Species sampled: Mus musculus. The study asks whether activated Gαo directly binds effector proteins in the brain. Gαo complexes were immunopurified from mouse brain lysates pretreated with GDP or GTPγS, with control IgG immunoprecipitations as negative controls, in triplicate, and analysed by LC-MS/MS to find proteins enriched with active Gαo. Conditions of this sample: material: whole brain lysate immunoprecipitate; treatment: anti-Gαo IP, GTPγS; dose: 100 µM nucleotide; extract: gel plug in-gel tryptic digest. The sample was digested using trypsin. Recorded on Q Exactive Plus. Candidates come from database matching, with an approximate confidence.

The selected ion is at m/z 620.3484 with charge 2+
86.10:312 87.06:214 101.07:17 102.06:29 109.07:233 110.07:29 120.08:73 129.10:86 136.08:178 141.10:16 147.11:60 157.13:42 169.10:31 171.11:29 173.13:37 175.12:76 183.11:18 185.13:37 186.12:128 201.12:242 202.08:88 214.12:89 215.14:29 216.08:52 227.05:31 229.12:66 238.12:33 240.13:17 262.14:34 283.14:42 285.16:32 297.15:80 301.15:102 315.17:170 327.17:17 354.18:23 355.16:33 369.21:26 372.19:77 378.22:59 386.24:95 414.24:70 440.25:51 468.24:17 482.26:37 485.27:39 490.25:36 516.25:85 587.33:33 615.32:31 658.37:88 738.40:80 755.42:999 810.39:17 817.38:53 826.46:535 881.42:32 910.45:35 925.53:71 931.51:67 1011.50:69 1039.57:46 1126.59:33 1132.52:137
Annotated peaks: y1 (175.12), y5 (658.37), y6 (755.42), y6++ (378.22), y7 (826.46), y8 (925.53), y9 (1039.57), b2 (201.12), b3 (315.17), b4 (414.24), b5 (485.27), y6-NH3 (738.40), b2-H2O (183.11), b3-H2O (297.15), b5-NH3 (468.24), a2 (173.13), a4 (386.24), internal-AP-CO (141.10), internal-AP (169.10), internal-VA (171.11), internal-NV-CO (186.12), internal-SN (202.08), internal-NV (214.12), internal-SNV-H2O (283.14), internal-NVA (285.16), internal-SNV (301.15), internal-SNVA (372.19), L/I immonium (86.10), N immonium (87.06)
Call: LSNVAPPC[Carbamidomethyl]ILR (0.99)
Calculated monoisotopic mass: 1238.6805 Da; Error: +1.4 ppm; Intensity explained: 68%; Cleavages seen: 6 of 10; Source protein: Microtubule-associated protein RP/EB family member 3 (Mapre3, Q6PER3); Position in protein: 175-185; Observed mass: 1238.682 Da; Order not fixed by the main ion series: L1-S2, P7-L10